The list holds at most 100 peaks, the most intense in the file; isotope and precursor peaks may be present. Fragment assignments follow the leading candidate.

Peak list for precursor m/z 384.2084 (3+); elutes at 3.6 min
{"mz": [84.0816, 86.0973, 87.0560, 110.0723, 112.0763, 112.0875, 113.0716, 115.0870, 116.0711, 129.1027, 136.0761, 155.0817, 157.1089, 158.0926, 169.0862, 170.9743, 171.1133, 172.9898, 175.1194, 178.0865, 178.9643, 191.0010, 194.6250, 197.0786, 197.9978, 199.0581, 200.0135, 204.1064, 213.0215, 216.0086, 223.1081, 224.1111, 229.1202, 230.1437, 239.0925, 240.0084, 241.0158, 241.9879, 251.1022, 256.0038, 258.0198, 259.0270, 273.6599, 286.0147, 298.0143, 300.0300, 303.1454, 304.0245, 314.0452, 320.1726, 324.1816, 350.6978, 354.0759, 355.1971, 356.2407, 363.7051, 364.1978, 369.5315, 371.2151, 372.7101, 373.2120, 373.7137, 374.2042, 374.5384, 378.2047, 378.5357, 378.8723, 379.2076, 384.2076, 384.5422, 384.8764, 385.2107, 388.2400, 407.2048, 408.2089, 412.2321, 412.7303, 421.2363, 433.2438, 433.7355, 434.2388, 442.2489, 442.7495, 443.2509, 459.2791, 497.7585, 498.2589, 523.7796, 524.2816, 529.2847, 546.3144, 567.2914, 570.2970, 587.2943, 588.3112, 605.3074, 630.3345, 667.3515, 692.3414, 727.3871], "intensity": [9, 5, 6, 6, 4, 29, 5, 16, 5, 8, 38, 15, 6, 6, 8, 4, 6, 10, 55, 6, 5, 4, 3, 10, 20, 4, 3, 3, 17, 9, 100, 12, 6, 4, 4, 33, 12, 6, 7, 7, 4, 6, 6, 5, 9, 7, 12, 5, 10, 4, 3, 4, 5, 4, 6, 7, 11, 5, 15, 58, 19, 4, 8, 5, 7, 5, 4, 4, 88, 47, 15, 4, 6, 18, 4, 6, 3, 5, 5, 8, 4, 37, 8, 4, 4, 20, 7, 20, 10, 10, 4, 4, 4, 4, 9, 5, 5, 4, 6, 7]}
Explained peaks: 223.1081 (a2) | 384.2076 (precursor^3) | 372.7101 (y7^2) | 175.1194 (y1) | 384.5422 (precursor^3 iso1) | 136.0761 (Imm-Y) | 442.2489 (y4-NH3) | 112.0875 (Imm-R-NH3) | 523.7796 (y9-NH3^2) | 373.2120 (y7^2 iso1) | 407.2048 (b3) | 384.8764 (precursor^3 iso2) | 371.2151 (y3-NH3) | 224.1111 (a2 iso1) | 364.1978 (y7-NH3^2) | 524.2816 (y9-NH3^2 iso1) | 529.2847 (y5-NH3) | 727.3871 (y7-NH3) | 251.1022 (b2) | 378.2047 (precursor-H2O^3) | 363.7051 (y7-H2O^2) | 158.0926 (y1-NH3) | 388.2400 (y3) | 157.1089 (y1-H2O) | 692.3414 (b6) | 273.6599 (y5^2) | 630.3345 (y6-NH3) | 605.3074 (b5) | 378.5357 (precursor-H2O^3 iso1) | 546.3144 (y5) | 587.2943 (b5-H2O) | 378.8723 (precursor-H2O^3 iso2) | 570.2970 (int PTSAGR) | 373.7137 (y7^2 iso2) | 408.2089 (b3 iso1) | 385.2107 (precursor^3 iso3) | 459.2791 (y4) | 230.1437 (y4^2) | 320.1726 (int YR) | 355.1971 (y9^3) | 379.2076 (precursor-H2O^3 iso3) | 443.2509 (y4-NH3 iso1) | 194.6250 (y3^2) | 324.1816 (y6^2) | 204.1064 (b3^2)
Proposed peptide: SYRPTSAGRR
How sure: confident, 99%
Competing matches: none
Precursor error: +2.7 ppm | Share of listed intensity explained: 63% | Cleavages seen: 8 of 9 | Protein: Large ribosomal subunit protein uL2 (rplB, A0A0K2GAK5) | Protein positions: 5-14 | Neutral mass: 1149.603 Da | Residues the ladder does not order: G8-R9

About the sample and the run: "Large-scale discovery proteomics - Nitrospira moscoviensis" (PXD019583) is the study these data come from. Sample species: Nitrospira moscoviensis. Recorded for this sample: strain: M-1; genome: NZ_CP011801.1; material: cells; medium: NOB mineral salts medium with nitrite; setting: membrane bioreactor, steady state; extract: membrane protein fraction (DDM solubilised). Enzyme: trypsin. The experiment used Q Exactive as its mass spectrometer.